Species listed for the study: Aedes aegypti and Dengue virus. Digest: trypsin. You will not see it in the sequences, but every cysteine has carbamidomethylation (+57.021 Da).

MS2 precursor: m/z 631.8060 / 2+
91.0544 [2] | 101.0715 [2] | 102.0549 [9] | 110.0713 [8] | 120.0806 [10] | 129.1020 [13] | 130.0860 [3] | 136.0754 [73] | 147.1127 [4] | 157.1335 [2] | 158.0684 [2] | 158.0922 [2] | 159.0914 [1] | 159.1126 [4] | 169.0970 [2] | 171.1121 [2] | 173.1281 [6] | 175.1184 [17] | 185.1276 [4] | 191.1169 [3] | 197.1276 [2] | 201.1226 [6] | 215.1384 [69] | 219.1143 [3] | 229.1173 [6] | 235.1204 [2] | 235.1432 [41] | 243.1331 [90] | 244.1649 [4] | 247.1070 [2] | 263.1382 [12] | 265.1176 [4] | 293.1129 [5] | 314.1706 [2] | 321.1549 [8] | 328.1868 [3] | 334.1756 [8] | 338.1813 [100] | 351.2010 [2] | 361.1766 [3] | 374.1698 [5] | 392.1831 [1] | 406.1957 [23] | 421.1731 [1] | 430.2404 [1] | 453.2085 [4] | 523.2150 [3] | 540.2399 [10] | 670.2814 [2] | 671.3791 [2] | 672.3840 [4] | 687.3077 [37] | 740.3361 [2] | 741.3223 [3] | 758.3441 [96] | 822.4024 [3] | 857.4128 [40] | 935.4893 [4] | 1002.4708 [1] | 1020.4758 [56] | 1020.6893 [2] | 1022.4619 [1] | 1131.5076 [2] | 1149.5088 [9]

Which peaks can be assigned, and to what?
338.1813 [y2], 758.3441 [y6], 243.1331 [b2], 136.0754 [imm Y], 215.1384 [a2], 1020.4758 [y8], 235.1432 [int. YV-28], 857.4128 [y7], 687.3077 [y5], 406.1957 [b3], 175.1184 [y1], 263.1382 [int. YV], 540.2399 [y4], 120.0806 [imm F], 102.0549 [imm E], 1149.5088 [y9], 321.1549 [y2-17], 334.1756 [int. YVA], 293.1129 [int. EY], 374.1698 [int. EYV-18], 453.2085 [y3], 265.1176 [int. EY-28], 191.1169 [int. AF-28], 741.3223 [y6-17], 523.2150 [y4-17], 219.1143 [int. AF], 158.0922 [y1-17], 1131.5076 [y9-18], 670.2814 [y5-17], 740.3361 [y6-18], 171.1121 [int. VA], 421.1731 [int. AFSD], 392.1831 [int. EYV], 1002.4708 [y8-18]

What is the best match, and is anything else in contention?
LEYVAFSDYR
Confidence in the match: very strong

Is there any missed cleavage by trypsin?
Missed sites: 0.

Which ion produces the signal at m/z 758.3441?
m/z 758.3441 corresponds to y6, i.e. the last 6 residues (AFSDYR), charge 1+.

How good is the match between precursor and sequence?
Error in ppm: -0.4 (calculated m/z 631.8062).

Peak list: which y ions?
y1, y2, y3, y4, y5, y6, y7, y8 and y9.